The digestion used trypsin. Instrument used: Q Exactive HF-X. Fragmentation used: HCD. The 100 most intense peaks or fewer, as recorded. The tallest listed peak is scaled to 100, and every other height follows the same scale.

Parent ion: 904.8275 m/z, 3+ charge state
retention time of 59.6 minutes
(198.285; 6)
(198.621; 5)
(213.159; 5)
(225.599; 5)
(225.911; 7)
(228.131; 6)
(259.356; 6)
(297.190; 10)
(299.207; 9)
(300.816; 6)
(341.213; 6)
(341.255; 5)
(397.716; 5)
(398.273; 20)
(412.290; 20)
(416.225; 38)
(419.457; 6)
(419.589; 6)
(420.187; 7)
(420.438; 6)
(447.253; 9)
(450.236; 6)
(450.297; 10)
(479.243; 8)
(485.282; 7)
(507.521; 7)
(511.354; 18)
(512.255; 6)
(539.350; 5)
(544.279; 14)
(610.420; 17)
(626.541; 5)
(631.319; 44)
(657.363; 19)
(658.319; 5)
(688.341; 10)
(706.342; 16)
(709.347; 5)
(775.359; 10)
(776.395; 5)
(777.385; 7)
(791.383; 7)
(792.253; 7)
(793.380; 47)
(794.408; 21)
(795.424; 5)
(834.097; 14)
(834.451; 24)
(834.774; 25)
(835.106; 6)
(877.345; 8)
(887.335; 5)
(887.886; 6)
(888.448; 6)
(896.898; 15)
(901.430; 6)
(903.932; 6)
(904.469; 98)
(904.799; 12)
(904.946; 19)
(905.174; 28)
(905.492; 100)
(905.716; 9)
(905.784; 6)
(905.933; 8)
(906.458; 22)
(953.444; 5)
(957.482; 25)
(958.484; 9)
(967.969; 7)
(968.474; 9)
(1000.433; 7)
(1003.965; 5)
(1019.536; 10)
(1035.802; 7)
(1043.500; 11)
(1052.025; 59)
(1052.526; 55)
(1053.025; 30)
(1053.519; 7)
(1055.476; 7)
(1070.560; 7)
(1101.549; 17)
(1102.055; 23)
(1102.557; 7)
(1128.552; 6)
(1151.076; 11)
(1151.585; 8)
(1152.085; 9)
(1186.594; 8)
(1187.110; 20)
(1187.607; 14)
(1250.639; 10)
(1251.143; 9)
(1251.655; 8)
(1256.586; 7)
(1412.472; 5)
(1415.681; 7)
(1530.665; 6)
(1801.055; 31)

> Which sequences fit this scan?
VIKAVVPAKYLDEDTIYHLQPSGR
Estimated confidence: firm
Other contenders: none found

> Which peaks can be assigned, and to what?
416.225 = y4; 544.279 = y5 +Q; 657.363 = y6 +L; 794.408 = y7 +H; 397.716 = y7(2+); 957.482 = y8 +Y; 479.243 = y8(2+); 1070.560 = y9 +I; 1415.681 = y12 +EDT; 967.969 = y16(2+); 1052.025 = y18(2+) +PA; 1101.549 = y19(2+) +V; 1151.076 = y20(2+) +V; 1186.594 = y21(2+) +A; 1250.639 = y22(2+) +K; 213.159 = b2 +VI; 341.255 = b3 +K; 412.290 = b4 +A; 511.354 = b5 +V; 610.420 = b6 +V; 776.395 = y7-H2O; 777.385 = y7-NH3; 1043.500 = y18-NH3(2+); 1019.536 = b18-H2O(2+); 297.190 = int PAK; 299.207 = int KAV; 398.273 = int KAVV; 958.484 = y8 13C; 968.474 = y16(2+) 13C; 1052.526 = y18(2+) 13C; 1053.025 = y18(2+) 13C2; 1053.519 = y18(2+) 13C3; 1102.055 = y19(2+) 13C; 1102.557 = y19(2+) 13C2; 1151.585 = y20(2+) 13C; 1152.085 = y20(2+) 13C2; 1251.143 = y22(2+) 13C; 1251.655 = y22(2+) 13C2

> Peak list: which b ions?
b2, b3, b4, b5 and b6.

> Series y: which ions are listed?
y4, y5, y6, y7, y8, y9, y12, y16, y18, y19, y20, y21 and y22.

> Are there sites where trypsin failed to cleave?
It contains 2, located after K3 and K9.